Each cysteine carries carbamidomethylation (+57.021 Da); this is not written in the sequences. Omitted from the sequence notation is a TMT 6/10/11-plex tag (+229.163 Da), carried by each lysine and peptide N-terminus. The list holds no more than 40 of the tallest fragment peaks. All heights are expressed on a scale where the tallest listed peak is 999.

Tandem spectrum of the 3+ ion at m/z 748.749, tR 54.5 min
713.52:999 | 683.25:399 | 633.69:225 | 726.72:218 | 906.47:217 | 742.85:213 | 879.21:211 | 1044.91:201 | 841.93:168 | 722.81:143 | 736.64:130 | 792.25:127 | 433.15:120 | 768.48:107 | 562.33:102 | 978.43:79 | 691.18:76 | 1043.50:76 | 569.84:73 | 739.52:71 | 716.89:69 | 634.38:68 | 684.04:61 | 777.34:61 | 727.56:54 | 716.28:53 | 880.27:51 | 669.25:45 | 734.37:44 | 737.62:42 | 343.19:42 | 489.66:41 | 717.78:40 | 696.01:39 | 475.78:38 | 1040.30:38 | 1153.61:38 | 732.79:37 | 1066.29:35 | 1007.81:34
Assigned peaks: 433.15 [y2], 562.33 [y3], 569.84 [b5(2+)], 633.69 [y9(2+) or b6(2+)], 683.25 [b7(2+)], 691.18 [y4], 716.28 [b2-H2O], 726.72 [b8(2+)], 734.37 [b2], 742.85 [p-H2O(3+)], 768.48 [b9-H2O(2+)], 777.34 [b9(2+)], 792.25 [y5], 841.93 [b10(2+)], 879.21 [y6], 880.27 [y6 iso1], 906.47 [b11(2+)]
Peptide: KFPFCQVSTEEGK (confidence 99%)
Modified residues: only the fixed ones
Monoisotopic mass: 2243.2229 Da
Share of listed intensity explained: 50%
Bonds covered: 7 of 12
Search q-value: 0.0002
Protein: Sodium channel protein type 3 subunit alpha (Scn3a, A2ASI5)
Precursor neutral mass: 2243.225 Da

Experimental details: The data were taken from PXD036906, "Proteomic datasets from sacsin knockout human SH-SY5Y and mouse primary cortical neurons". Derived from Mus musculus. Proteins were cut into peptides with trypsin. The fragmentation method was CID. Fragment tolerance: 0.5 m/z.